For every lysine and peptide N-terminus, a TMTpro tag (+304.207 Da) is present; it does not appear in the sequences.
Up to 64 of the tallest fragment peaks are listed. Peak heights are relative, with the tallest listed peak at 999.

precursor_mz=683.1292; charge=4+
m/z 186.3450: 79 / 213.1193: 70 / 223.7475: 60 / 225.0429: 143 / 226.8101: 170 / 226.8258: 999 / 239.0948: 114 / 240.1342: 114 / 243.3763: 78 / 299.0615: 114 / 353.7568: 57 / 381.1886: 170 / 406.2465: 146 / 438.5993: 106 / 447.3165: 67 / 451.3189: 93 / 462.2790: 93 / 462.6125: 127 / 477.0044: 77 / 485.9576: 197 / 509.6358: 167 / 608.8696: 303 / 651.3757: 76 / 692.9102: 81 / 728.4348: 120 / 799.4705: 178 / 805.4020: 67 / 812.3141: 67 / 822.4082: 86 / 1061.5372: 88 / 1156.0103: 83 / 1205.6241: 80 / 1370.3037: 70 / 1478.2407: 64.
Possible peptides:
  HAKEAAPAAAAAPAAPATTAPAGH, probability 90%
Mods: only the fixed ones
Elemental formula: C108[13C]14H195N31[15N]4O35
Calculated monoisotopic mass: 2728.4906 Da
Protein match: Uncharacterized protein (Bd2577, Q6MK36)
Location: 50-73
Species: Bdellovibrio bacteriovorus
Neutral mass: 2728.488 Da
Ions assigned: 240.1342 (internal AAP), 381.1886 (y4), 406.2465 (b6^3), 438.5993 (b7^3), 462.2790 (b8^3), 462.6125 (b8^3+i), 485.9576 (b9^3), 509.6358 (b10^3), 608.8696 (b6^2), 692.9102 (b8^2), 728.4348 (b9^2), 799.4705 (b11^2), 822.4082 (y9), 1061.5372 (y12)

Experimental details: This one is from Bdellovibrio bacteriovorus HD100. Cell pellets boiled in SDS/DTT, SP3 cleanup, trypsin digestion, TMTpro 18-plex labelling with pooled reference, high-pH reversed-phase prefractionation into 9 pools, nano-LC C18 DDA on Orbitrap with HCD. Conditions of this sample: strain: HD100 and K-12 MG1655; material: cell pellet; genotype: wild type; medium: Ca/HEPES buffer. The protein sample was treated with trypsin for digestion. Instrument for these spectra: Orbitrap Fusion Lumos.